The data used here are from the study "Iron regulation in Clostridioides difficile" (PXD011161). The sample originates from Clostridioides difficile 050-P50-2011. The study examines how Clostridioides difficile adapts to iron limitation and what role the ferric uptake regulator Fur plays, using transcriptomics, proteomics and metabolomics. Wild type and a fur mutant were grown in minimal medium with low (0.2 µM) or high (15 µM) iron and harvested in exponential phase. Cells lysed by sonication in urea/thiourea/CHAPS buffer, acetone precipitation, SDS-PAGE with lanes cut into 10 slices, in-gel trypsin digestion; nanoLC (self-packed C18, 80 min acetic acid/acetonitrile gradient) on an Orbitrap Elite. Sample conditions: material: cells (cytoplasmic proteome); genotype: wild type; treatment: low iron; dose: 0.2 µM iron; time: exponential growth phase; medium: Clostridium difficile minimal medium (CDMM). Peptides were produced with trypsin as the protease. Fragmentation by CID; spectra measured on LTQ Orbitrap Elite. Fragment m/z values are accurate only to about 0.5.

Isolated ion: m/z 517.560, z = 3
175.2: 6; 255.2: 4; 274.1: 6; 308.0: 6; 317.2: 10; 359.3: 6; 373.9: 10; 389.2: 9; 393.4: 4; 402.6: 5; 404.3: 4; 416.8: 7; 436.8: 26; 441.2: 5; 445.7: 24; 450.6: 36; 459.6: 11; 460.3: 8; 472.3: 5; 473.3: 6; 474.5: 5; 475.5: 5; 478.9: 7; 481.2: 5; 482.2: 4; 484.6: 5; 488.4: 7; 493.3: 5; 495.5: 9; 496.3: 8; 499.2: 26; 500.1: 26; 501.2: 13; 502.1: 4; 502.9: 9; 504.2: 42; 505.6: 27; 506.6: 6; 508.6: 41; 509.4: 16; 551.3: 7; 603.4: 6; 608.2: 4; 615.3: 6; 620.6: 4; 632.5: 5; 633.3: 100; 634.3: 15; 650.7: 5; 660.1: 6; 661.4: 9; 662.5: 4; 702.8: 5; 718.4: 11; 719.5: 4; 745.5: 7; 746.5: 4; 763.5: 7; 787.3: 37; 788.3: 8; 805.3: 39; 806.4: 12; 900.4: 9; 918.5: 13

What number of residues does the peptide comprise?
Peptide length = 12 residues.

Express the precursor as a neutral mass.
1549.658 Da [(m/z − 1.00728) × 3].

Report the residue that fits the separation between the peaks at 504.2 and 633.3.
Peak-to-peak difference 129.1; matches glutamate (E), residue mass 129.0.

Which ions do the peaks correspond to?
y1+ = 175.2 | y2+ = 274.1 | y3+ = 389.2 | y4+ = 504.2 | y5+ = 633.3 | y5++ = 317.2 | y6++ = 373.9 | b4+ = 603.4 | b6+ = 805.3 | b7+ = 918.5 | b7++ = 459.6 | y5-H2O+ = 615.3 | b6-H2O+ = 787.3 | b7-H2O+ = 900.4 | b7-H2O++ = 450.6 | y5+ isotope = 634.3 | b6-H2O+ isotope = 788.3 | b6+ isotope = 806.4

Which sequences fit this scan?
FYEYDSIEDDVR
Probability: 99%
Runners-up: n/a

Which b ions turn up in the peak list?
b4, b6 and b7.

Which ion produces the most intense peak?
The signal at m/z 633.3 corresponds to y5+, namely the last 5 residues (EDDVR), charge 1+.